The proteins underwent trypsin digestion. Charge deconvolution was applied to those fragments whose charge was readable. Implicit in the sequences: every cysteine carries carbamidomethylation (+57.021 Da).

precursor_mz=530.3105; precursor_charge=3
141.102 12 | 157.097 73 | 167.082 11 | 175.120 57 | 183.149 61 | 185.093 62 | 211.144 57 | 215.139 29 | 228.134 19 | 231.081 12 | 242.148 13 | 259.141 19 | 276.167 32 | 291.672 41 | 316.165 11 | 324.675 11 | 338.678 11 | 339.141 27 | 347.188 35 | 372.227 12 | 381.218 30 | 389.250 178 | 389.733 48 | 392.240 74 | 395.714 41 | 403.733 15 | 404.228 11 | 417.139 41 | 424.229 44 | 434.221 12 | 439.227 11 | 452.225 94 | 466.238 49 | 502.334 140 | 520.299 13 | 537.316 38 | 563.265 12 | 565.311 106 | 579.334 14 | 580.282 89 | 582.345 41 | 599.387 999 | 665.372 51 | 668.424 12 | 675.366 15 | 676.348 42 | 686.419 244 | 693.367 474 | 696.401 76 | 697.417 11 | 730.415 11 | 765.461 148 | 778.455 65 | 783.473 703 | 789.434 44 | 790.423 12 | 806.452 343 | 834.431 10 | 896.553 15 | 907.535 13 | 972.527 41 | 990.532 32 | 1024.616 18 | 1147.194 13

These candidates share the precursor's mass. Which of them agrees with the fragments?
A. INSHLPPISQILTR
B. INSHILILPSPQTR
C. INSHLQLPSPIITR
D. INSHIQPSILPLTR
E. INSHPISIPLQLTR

The answer is INSHLQLPSPIITR, option C. The b and y ions that match come to 8 for A, 7 for B, 18 for C, 15 for D and 5 for E.

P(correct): 99%
Identified fragments: y1 +R = 175.12, y2 +T = 276.17, y3 +I = 389.25, y4 +I = 502.33, y5 +P = 599.39, y6 +S = 686.42, y7 +P = 783.47, y7²⁺ = 392.24, y8 +L = 896.55, y9 +Q = 1024.62, b2 +IN = 228.13, b4 +SH = 452.23, b5 +L = 565.31, b6 +Q = 693.37, b6²⁺ = 347.19, b7 +L = 806.45, b7²⁺ = 403.73, b9 +PS = 990.53, y2-NH3 = 259.14, y3-NH3 = 372.23, y7-H2O = 765.46, b6-NH3²⁺ = 338.68, b9-H2O = 972.53, a4 = 424.23, a5 = 537.32, a6 = 665.37, a7 = 778.46, internal PS-CO = 157.10, internal PS-H2O = 167.08, internal LP-CO = 183.15, internal PS = 185.09, internal LP = 211.14, internal IT = 215.14, internal LQ = 242.15, internal NSH = 339.14, internal SHLQ = 466.24